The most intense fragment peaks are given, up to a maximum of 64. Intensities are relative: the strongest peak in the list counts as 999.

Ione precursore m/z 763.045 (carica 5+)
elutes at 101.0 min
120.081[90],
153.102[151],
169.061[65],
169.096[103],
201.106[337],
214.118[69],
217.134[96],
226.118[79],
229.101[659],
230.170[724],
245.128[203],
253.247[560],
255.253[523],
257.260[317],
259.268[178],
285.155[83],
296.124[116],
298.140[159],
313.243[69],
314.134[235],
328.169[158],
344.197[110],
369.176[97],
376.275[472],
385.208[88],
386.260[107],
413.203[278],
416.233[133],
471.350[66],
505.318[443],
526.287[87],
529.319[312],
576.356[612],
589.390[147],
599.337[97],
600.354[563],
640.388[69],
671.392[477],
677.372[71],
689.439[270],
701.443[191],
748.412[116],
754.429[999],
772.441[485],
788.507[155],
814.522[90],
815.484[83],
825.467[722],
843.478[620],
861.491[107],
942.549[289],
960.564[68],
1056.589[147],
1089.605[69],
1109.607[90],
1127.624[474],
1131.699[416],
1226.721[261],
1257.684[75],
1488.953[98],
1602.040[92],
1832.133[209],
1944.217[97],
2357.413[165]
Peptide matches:
1. (+229.16)-GELAATAVNAPMVPSEVLTELK(+229.16)PFVVLAEK(+229.16) | 99%
PTMs: a TMT 6/10/11-plex tag on the N-terminus, a TMT 6/10/11-plex tag on K22 and a TMT 6/10/11-plex tag on K30
Elemental formula: C166[13C]12H295N36[15N]3O49S
Calculated monoisotopic mass: 3810.1825 Da
Bonds covered: 19 of 29
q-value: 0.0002
Order taken from the database: G1-E2, P11-V13, P14-L18, T19-E20, P23-V25
Marked peaks:
120.08 imm. F
169.10 int. AP
201.11 int. PM-CO
214.12 int. VN
217.13 int. PF-CO
229.10 int. PM
230.17 tag ion
245.13 int. PF
285.16 int. AVN
296.12 int. PSE-H2O
314.13 int. PSE
328.17 int. PMV
344.20 int. PFV
376.28 y1
385.21 int. ELAA
413.20 int. VPSE
416.23 b2
471.35 int. LK(+229.16)
505.32 y2
526.29 int. PSEVL
529.32 b3
576.36 y3
600.35 b4
671.39 b5
689.44 y4
701.44 int. TELK(+229.16)
754.43 b6-H2O
772.44 b6
788.51 y5
815.48 a7
825.47 b7-H2O
843.48 b7
942.55 b8
1056.59 b9
1109.61 b10-H2O
1127.62 b10
1131.70 y8
1488.95 y9
1602.04 y10
1832.13 y12
2357.41 y17

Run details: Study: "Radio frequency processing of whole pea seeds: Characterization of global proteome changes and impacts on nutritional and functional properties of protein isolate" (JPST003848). The origin of the sample is Lathyrus oleraceus subsp. oleraceus. Proteins were cut into peptides with trypsin. Source instrument: Q Exactive.